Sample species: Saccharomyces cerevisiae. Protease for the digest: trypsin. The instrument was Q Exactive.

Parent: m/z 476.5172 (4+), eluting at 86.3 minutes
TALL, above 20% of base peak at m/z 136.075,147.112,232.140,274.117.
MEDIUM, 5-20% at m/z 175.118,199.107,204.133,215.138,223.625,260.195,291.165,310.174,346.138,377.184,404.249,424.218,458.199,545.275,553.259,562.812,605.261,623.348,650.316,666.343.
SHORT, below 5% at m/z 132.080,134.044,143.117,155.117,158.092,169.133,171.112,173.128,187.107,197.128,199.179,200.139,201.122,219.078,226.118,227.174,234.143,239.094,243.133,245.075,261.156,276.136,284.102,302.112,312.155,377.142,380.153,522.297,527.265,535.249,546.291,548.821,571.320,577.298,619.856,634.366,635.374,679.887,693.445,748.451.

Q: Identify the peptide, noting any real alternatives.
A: KM(ox)TPALNRPVLLENYK
Chance of being right: 99%
Also possible: -

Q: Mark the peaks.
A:
imm. Y	136.075
y1+	147.112
b2+	276.136
y2+	310.174
internal M(ox)TP	346.138
b3+	377.184
y3+	424.218
b5-H2O+	527.265
y4-H2O+	535.249
b5+	545.275
y4+	553.259
b10++	562.812
y10++	623.348
y5+	666.343
y11++	679.887

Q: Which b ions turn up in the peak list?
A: b2, b3, b5 and b10.